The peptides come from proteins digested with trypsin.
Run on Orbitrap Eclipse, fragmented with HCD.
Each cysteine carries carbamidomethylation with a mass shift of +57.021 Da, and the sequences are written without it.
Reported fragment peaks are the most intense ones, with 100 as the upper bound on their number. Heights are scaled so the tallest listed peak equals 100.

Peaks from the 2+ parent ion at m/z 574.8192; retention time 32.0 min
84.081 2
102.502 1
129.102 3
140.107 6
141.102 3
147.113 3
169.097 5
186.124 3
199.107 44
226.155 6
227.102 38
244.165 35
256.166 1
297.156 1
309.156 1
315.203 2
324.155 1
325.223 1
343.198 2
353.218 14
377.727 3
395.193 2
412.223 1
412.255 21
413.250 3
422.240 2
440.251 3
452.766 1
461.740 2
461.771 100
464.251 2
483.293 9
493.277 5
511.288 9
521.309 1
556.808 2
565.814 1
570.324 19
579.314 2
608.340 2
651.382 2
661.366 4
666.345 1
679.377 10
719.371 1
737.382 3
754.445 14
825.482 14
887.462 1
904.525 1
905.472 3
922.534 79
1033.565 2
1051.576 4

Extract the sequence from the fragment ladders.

Precursor record: m/z 574.8192 | charge 2+ | neutral mass 1147.624 Da.

y series from the C-terminal end, starting value H2O + H+ (19.018):
y1 147.113: +128.095 = K
y2 244.165: +97.052 = P
y3 315.203: +71.038 = A
y4 412.255: +97.052 = P
y5 483.293: +71.038 = A
y6 570.324: +87.031 = S
y? 754.445: +184.121 = a gap consistent with A + L/I
y? 825.482: +71.037 = A
y? 922.534: +97.052 = P
y? 1051.576: +129.042 = E
Between the last y ion and the whole peptide (MH+): 97.06 = P

From a start of one proton (1.007), the b ions read from the N-terminal end:
b2 227.102: +226.095 = a gap consistent with E + P
b3 324.155: +97.053 = P
b4 395.193: +71.038 = A
b? 579.314: +184.121 = a gap consistent with A + L/I
b? 666.345: +87.031 = S
b? 737.382: +71.037 = A
b? 905.472: +168.090 = a gap consistent with A + P
Spacing between the final b ion and MH+ minus water: 225.15 = a gap consistent with K + P

That gives PEPA[184.121 Da]SAPAPK; these steps do not settle the rest.

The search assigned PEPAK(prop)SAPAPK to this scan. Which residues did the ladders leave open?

K(prop) weighs 184.121, for the gap of 184.121.
Calculated mass 1147.624 Da; observed 1147.624 Da.

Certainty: fairly confident, 90%
Ions assigned: 84.081 = imm K-17, 129.102 = y1-18, 141.102 = internal PA-28, 147.113 = y1, 169.097 = internal PA, 199.107 = a2, 226.155 = y2-18, 227.102 = b2, 244.165 = y2, 256.166 = internal AK(prop), 315.203 = y3, 324.155 = b3, 343.198 = internal AK(prop)S, 353.218 = internal PAK(prop), 377.727 = y7^2, 395.193 = b4, 412.255 = y4, 440.251 = internal PAK(prop)S, 452.766 = y9-18^2, 461.771 = y9^2, 483.293 = y5, 511.288 = internal PAK(prop)SA, 565.814 = p-18^2, 570.324 = y6, 579.314 = b5, 608.340 = internal PAK(prop)SAP, 666.345 = b6, 719.371 = b7-18, 737.382 = b7, 754.445 = y7, 825.482 = y8, 887.462 = b9-18, 904.525 = y9-18, 905.472 = b9, 922.534 = y9, 1033.565 = y10-18, 1051.576 = y10